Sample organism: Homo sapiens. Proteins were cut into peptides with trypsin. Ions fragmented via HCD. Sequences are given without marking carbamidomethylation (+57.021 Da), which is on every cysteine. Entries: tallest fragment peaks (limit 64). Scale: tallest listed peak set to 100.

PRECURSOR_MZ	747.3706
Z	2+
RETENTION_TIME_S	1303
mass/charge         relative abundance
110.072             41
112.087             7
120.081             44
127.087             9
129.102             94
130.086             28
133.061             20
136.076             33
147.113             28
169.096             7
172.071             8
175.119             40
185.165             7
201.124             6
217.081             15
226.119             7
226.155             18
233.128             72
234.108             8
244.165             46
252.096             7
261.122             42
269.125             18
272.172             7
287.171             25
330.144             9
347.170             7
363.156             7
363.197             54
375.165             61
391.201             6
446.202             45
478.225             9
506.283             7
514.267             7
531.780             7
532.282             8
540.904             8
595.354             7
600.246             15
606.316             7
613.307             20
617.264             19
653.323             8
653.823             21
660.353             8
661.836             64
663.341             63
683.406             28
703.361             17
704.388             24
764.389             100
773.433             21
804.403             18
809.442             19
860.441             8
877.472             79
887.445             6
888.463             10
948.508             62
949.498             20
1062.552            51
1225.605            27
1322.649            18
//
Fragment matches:
y1 175.119
y3 363.197
y4 478.225
y5 606.316
y6 663.341
y7 764.389
y8 877.472
y9 948.508
y10 1062.552
y10(2+) 531.780
y11 1225.605
y11(2+) 613.307
y12 1322.649
y12(2+) 661.836
b2 172.071
b3 269.125
b6 617.264
y8-NH3 860.441
y12-NH3(2+) 653.323
b6-NH3 600.246
int. AP 169.096
int. PY-CO 233.128
int. PY 261.122
int. TGK 287.171
int. PYN 375.165
int. APYN 446.202
immonium R-NH3 112.087
immonium Y 136.076
y10(2+)+i 532.282
Matches: {"(+43.01)-GAPYNALTGKDSTR": "99%"}
PTMs: carbamylation on the N-terminus
Elemental formula: C62H100N20O23
Backbone bonds with an ion: 11 of 13
Protein: Neudesin (NENF, Q9UMX5)
Species: Homo sapiens
Neutral mass: 1492.727 Da
Residues the ladder does not order: G1-A2, S12-T13